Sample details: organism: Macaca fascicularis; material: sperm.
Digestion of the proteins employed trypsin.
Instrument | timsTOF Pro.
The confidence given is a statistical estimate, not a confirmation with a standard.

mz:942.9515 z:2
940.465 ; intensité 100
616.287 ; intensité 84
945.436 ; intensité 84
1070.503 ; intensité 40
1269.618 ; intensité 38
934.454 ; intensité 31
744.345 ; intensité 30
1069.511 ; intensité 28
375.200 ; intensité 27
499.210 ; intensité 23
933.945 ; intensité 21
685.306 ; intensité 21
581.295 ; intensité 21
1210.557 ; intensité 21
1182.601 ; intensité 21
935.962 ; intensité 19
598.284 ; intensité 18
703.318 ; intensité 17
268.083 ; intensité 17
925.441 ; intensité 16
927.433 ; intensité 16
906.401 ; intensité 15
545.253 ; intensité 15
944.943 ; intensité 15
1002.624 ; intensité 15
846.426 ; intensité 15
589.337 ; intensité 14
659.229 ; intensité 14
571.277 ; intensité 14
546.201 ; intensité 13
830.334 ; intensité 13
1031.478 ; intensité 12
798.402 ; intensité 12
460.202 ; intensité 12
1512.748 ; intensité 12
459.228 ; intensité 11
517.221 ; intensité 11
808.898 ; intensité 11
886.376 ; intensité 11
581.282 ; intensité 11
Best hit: AAETSGVSLEPVYSEAFK
Probability: 99%
Could also be: none close
Modifications: none | Monoisotopic mass: 1883.9153 Da | Share of listed intensity explained: 64% | Backbone bonds with an ion: 9 of 17 | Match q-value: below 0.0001 | Residues whose order the peaks leave open: A1-T4, P11-V12, S14-K18
Ions assigned: 460.202 b(5) | 499.210 b(6)-H2O | 517.221 b(6) | 581.295 y(5) | 598.284 b(7)-H2O | 616.287 b(7) | 685.306 b(8)-H2O | 703.318 b(8) | 744.345 y(6) | 798.402 b(9)-H2O | 927.433 b(10)-H2O | 933.945 precursor-H2O 2+ | 934.454 precursor-NH3 2+ | 940.465 y(8) | 945.436 b(10) | 1069.511 y(9) | 1182.601 y(10) | 1269.618 y(11) | 1512.748 y(14)